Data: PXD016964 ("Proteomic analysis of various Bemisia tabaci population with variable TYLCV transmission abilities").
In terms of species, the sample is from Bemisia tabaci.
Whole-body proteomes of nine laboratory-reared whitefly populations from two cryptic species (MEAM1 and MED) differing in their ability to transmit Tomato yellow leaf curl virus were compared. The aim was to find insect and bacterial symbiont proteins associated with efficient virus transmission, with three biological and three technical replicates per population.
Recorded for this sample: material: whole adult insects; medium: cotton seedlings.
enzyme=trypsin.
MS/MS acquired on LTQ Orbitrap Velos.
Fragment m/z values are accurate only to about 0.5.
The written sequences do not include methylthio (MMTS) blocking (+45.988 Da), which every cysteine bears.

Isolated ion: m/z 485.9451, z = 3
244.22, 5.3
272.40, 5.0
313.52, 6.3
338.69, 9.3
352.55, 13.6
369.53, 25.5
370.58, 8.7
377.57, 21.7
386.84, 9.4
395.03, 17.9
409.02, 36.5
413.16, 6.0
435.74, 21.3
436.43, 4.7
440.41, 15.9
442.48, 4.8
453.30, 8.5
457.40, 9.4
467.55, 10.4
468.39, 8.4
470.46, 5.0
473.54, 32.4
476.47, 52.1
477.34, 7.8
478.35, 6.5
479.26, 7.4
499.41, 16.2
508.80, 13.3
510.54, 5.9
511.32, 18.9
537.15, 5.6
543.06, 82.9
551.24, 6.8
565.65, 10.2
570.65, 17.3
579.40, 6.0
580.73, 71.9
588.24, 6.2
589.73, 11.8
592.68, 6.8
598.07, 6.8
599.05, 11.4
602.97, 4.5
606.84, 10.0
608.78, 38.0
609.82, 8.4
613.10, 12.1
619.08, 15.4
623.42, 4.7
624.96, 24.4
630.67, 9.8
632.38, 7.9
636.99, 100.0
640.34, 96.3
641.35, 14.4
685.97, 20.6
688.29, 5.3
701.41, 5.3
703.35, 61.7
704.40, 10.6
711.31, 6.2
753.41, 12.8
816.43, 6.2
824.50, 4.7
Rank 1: KFIDQAIEAPVPK
Conf.: 0.99
Could also be: nothing close
PTMs: none; Precursor error: +0.1 ppm; Matched intensity: 35%; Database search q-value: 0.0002; Protein match: Thioredoxin domain-containing protein (BEMITA_LOCUS9605, A0A9P0AHP4); Species: Bemisia tabaci; Observed mass: 1454.813 Da
What each peak is:
244.22	y2
440.41	y4
511.32	y5
640.34	y6
753.41	y7
824.50	y8
476.47	y9²⁺
632.38	b5
703.35	b6
816.43	b7
409.02	b7²⁺
473.54	b8²⁺
508.80	b9²⁺
606.84	b11²⁺
641.35	y6 iso1
704.40	b6 iso1